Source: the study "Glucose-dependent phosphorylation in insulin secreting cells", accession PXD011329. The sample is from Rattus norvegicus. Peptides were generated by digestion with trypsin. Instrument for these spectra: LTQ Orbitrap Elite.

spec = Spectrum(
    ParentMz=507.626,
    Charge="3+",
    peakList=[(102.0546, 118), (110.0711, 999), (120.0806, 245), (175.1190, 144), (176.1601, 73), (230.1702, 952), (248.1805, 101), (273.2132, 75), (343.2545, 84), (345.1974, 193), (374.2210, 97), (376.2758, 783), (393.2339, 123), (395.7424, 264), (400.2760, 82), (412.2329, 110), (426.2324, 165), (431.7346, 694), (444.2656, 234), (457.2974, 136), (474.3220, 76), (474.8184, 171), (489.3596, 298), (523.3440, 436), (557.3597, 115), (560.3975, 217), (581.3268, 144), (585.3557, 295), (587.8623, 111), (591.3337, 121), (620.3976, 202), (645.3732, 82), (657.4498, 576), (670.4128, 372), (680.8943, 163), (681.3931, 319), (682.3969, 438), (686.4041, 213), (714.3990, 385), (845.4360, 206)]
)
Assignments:
102.0546 → imm(E)
110.0711 → imm(H)
120.0806 → imm(F)
230.1702 → whole tag
376.2758 → y1
400.2760 → b2
412.2329 → y8^3
426.2324 → b6^2
457.2974 → b3
523.3440 → y2
557.3597 → a4
585.3557 → b4
670.4128 → y3
686.4041 → a5
714.3990 → b5
Putative IDs:
  (+229.16)-GIGQEHFFK(+229.16), 99%
Formula: C66[13C]8H111N15[15N]2O17 | Calculated mass: 1519.8553 Da | Share of listed intensity explained: 51% | Cleavages seen: 8 of 8 | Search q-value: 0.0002 | Taxon: Rattus norvegicus | Measured neutral mass: 1519.856 Da | Residues whose order the peaks leave open: none